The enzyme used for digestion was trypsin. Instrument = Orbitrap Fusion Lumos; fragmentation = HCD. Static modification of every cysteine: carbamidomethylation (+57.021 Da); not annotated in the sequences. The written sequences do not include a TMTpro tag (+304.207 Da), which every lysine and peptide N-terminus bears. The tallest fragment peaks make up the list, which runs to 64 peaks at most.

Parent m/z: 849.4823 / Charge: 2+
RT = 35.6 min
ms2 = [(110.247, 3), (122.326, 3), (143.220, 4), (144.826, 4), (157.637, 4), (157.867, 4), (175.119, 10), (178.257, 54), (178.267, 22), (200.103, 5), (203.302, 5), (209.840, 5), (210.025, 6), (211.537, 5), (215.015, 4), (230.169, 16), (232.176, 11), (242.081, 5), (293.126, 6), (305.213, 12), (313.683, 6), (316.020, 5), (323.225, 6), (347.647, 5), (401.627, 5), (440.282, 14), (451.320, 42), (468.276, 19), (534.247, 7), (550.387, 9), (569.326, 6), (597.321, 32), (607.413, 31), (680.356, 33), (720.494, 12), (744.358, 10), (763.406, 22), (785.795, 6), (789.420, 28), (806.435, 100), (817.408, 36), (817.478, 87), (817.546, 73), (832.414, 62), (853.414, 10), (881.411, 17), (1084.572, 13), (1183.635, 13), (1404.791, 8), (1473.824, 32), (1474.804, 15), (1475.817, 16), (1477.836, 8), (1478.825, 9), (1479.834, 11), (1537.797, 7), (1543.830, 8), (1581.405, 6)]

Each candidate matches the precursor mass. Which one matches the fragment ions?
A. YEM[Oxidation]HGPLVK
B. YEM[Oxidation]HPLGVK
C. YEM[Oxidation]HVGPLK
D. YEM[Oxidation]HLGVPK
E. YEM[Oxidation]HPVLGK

B, sequence YEM[Oxidation]HPLGVK.

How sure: very high, 99%
Fragment matches: [(817.478, "p-CH4SO++"), (817.546, "y5"), (451.320, "y1"), (680.356, "b3-CH4SO"), (597.321, "b2"), (607.413, "y3"), (468.276, "b1"), (881.411, "b4"), (440.282, "a1"), (1183.635, "b8-CH4SO"), (1084.572, "b7-CH4SO"), (720.494, "y4"), (305.213, "whole tag"), (853.414, "a4"), (744.358, "b3"), (550.387, "y2"), (569.326, "a2")]